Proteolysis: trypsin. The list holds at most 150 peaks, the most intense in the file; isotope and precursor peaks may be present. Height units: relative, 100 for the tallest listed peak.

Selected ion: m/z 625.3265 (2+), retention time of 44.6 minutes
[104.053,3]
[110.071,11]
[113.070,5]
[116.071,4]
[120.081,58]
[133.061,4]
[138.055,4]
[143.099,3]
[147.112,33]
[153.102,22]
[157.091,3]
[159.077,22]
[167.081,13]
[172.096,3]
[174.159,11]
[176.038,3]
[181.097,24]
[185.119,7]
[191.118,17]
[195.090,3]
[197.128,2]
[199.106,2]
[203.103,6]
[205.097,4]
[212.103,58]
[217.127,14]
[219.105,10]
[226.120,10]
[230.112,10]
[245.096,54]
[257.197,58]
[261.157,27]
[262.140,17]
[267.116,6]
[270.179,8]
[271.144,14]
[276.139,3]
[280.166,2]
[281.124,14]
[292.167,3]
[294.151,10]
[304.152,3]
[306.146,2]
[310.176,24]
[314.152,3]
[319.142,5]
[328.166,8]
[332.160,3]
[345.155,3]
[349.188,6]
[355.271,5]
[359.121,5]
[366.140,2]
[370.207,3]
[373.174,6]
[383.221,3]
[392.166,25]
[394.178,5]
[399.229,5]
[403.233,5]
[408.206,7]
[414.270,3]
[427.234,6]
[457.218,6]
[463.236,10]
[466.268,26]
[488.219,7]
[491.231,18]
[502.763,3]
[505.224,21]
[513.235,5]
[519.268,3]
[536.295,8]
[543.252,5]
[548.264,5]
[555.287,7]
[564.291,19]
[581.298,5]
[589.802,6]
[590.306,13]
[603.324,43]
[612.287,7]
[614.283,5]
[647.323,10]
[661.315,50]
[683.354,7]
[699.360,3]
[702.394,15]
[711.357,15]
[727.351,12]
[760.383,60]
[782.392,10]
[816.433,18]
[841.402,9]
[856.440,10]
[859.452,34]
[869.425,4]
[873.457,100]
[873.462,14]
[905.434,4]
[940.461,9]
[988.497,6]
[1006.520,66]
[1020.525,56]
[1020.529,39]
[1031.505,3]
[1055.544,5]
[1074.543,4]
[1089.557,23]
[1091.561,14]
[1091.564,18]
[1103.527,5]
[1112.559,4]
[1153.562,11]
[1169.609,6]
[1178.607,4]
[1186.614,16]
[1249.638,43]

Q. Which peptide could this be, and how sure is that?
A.
1. ASAFGNVHGVYK, 90%

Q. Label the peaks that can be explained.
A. H immonium 110.07 | F immonium 120.08 | y1 147.11 | b2 159.08 | b3-H2O 212.10 | b3 230.11 | y2-H2O 292.17 | int SAF 306.15 | y2 310.18 | int FGN 319.14 | int HGVY 457.22 | y4 466.27 | b11-H2O^2 543.25 | y11-NH3^2 581.30 | y11^2 589.80 | y5 603.32 | b7 647.32 | y6 702.39 | y7 816.43 | b9 841.40 | y8-NH3 856.44 | y8 873.46 | b10 940.46 | y9 1020.53 | y10-NH3 1074.54 | y10 1091.56 | b11 1103.53 | y11 1178.61 | prec 1249.64

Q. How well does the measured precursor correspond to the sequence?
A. m/z calculated: 625.3198. Resulting error: +10.7 ppm.

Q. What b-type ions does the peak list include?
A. b2, b3, b7, b9, b10 and b11.

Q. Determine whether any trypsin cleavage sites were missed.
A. Zero missed sites.

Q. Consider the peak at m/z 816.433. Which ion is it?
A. The peak at m/z 816.433 comes from y7, that is, the last 7 residues (NVHGVYK), charge 1+.